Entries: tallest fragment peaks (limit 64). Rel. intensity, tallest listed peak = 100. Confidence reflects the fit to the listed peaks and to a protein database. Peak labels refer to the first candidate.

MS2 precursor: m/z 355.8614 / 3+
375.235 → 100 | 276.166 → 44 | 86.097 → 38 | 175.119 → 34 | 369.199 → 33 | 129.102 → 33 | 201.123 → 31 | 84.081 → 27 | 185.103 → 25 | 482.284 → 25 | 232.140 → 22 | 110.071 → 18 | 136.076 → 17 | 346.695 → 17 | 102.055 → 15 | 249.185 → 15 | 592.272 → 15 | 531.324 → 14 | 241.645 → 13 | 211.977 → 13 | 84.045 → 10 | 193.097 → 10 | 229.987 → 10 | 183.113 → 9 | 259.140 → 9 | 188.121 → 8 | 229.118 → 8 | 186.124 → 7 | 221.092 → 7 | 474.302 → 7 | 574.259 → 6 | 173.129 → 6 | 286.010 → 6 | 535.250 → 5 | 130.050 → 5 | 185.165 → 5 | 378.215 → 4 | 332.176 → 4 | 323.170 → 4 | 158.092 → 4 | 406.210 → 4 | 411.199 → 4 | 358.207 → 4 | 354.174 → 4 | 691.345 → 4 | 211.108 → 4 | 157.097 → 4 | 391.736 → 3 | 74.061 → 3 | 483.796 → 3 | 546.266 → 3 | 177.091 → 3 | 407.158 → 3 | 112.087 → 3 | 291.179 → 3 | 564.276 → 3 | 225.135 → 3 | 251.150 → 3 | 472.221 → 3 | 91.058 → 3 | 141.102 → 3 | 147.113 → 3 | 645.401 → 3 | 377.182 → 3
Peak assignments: 375.24 y3+, 276.17 y2+, 175.12 y1+, 84.08 Imm-K-NH3, 136.08 Imm-Y, 102.06 Imm-E, 592.27 b6+, 531.32 y5+, 84.05 Imm-E-H2O, 259.14 y2-NH3+, 188.12 y3++, 186.12 b2+, 474.30 y4+, 574.26 b6-H2O+, 535.25 b5+, 378.22 a4+, 158.09 y1-NH3+, 406.21 b4+, 358.21 y3-NH3+, 691.35 b7+, 74.06 Imm-T, 407.16 internal-GYEG, 112.09 Imm-R-NH3, 564.28 a6+, 225.14 b3-H2O+
Top candidate: GKGYEGVVTR (prob. 99%)
Elemental formula: C46H76N14O15; Precursor error: +0.9 ppm; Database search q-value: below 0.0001; Observed mass: 1064.562 Da; Order not shown by the fragments: G1-K2, G3-Y4

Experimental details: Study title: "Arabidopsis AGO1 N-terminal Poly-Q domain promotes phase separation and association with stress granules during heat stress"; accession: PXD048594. The sample was obtained from Arabidopsis thaliana. Conditions of this sample: material: seedlings, GFP immunoprecipitate. The proteins underwent trypsin digestion. Acquisition instrument: Q Exactive Plus.